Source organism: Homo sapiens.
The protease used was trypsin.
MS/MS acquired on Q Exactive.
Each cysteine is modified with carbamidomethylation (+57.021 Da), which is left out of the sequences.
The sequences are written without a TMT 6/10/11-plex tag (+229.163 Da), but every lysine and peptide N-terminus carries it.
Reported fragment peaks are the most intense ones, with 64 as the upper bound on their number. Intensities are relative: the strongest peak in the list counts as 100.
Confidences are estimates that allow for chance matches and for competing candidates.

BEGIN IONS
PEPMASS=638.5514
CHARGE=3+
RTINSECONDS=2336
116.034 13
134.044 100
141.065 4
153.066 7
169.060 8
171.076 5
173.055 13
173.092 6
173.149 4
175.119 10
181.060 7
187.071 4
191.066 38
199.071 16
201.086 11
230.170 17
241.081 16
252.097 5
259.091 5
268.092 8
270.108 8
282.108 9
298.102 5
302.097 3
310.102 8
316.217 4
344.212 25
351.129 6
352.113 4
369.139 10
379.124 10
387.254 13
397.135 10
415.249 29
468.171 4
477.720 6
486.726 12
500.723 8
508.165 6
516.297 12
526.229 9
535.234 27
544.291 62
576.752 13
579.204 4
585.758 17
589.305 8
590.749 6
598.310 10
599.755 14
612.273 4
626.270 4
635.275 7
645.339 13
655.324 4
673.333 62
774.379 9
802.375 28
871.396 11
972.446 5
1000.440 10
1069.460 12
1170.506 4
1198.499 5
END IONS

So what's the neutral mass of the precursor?
1912.632 Da [(m/z − 1.00728) × 3].

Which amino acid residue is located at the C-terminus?
Aspartate, symbol D.

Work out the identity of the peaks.
134.044 = y1 +D; 191.066 = y2 +G; 344.212 = b1 +N; 415.249 = b2 +A; 544.291 = b3 +E; 673.333 = b4 +E; 802.375 = b5 +E; 116.034 = y1-H2O; 173.055 = y2-H2O; 302.097 = y3-H2O; 655.324 = b4-H2O; 871.396 = b6-H3PO4; 1000.440 = b7-H3PO4; 316.217 = a1; 387.254 = a2; 516.297 = a3; 645.339 = a4; 774.379 = a5; 169.060 = internal EG-H2O; 173.092 = internal AE-CO; 187.071 = internal EG; 201.086 = internal AE; 241.081 = internal EE-H2O; 259.091 = internal EE; 230.170 = intact tag

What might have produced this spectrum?
1. NAEEES(+79.97)ES(+79.97)EAEEGD 99%

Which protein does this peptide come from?
eIF5-mimic protein 2 (BZW1, Q7L1Q6), residues 406 to 419.